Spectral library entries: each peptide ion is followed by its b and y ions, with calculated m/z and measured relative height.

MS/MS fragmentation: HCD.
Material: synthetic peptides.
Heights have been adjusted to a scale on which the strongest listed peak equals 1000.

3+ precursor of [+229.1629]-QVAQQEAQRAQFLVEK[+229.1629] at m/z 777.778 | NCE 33
987.552 <571> y(15)^2
978.529 <286> b(15)^2
938.018 <428> y(14)^2
914.007 <143> b(14)^2
913.494 <286> b(6)
864.539 <286> y(5)
838.470 <143> y(12)^2
807.931 <143> b(12)^2
784.451 <143> b(5)
734.397 <286> b(11)^2
717.471 <286> y(4)
709.919 <714> y(10)^2
656.393 <286> b(4)
634.849 <428> b(9)^2
604.387 <428> y(3)
528.334 <428> b(3)
505.318 <428> y(2)
457.297 <428> b(2)
376.276 <714> y(1)
358.229 <1000> b(1)

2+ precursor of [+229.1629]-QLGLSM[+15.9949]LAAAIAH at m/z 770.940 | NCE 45
1130.644 <10> b(9)
1059.607 <20> b(8)
988.570 <20> b(7)
875.486 <230> b(6)
728.450 <300> b(5)
641.418 <370> b(4)
528.334 <390> b(3)
471.313 <170> b(2)
411.235 <10> y(4)
358.229 <330> b(1)
340.198 <30> y(3)
227.114 <330> y(2)
156.077 <1000> y(1)

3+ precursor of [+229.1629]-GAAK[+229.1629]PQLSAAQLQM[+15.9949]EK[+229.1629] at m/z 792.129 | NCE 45
1481.884 <20> b(11)
1353.825 <40> b(10)
1282.788 <60> b(9)
1211.751 <70> b(8)
1124.719 <80> b(7)
1021.555 <20> y(6)
1011.635 <150> b(6)
893.496 <20> y(5)
883.577 <10> b(5)
797.988 <40> b(12)^2
786.524 <550> b(4)
780.412 <30> y(4)
741.446 <320> b(11)^2
677.416 <400> b(10)^2
652.354 <50> y(3)
641.898 <560> b(9)^2
606.379 <830> b(8)^2
562.863 <440> b(7)^2
506.321 <1000> b(6)^2
505.318 <490> y(2)
442.292 <60> b(5)^2
429.266 <610> b(3)
393.766 <540> b(4)^2
376.276 <880> y(1)
358.229 <630> b(2)
287.192 <350> b(1)

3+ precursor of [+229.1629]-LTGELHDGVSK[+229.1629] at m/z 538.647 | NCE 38
871.484 <40> y(6)
743.450 <680> b(5)
734.425 <620> y(5)
636.343 <20> y(10)^2
630.366 <1000> b(4)
619.833 <20> b(10)^2
619.398 <590> y(4)
576.317 <30> b(9)^2
562.376 <80> y(3)
526.782 <260> b(8)^2
501.323 <100> b(3)
498.272 <370> b(7)^2
492.787 <40> y(7)^2
463.308 <580> y(2)
444.302 <60> b(2)
440.758 <110> b(6)^2
436.245 <180> y(6)^2
376.276 <220> y(1)
343.254 <90> b(1)

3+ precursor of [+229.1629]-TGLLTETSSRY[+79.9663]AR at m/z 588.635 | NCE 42
1263.573 <20> y(10)
1150.489 <30> y(9)
1049.441 <20> y(8)
920.399 <40> y(7)
844.498 <120> b(6)
819.351 <30> y(6)
795.392 <50> b(12)^2
759.874 <30> b(11)^2
717.343 <90> y(12)^2
715.455 <170> b(5)
688.832 <30> y(11)^2
638.359 <50> b(10)^2
632.290 <60> y(10)^2
614.407 <460> b(4)
575.748 <70> y(9)^2
525.224 <20> y(8)^2
501.323 <1000> b(3)
489.186 <120> y(3)
460.703 <300> y(7)^2
410.179 <80> y(6)^2
388.239 <340> b(2)
366.663 <50> y(5)^2
331.218 <90> b(1)
323.147 <30> y(4)^2
246.156 <50> y(2)
175.119 <320> y(1)

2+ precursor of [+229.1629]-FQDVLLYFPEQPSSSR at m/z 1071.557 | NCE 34
1765.875 <30> y(15)
1637.817 <50> y(14)
1609.846 <20> b(11)
1522.790 <190> y(13)
1481.788 <30> b(10)
1423.722 <160> y(12)
1310.638 <210> y(11)
1255.692 <210> b(8)
1197.553 <330> y(10)
1108.624 <360> b(7)
1034.490 <300> y(9)
945.561 <490> b(6)
887.422 <450> y(8)
832.477 <530> b(5)
790.369 <20> y(7)
719.393 <440> b(4)
661.326 <290> y(6)
620.324 <1000> b(3)
533.268 <230> y(5)
505.297 <190> b(2)
436.215 <20> y(4)
377.239 <280> b(1)
349.183 <30> y(3)
262.151 <40> y(2)
175.119 <90> y(1)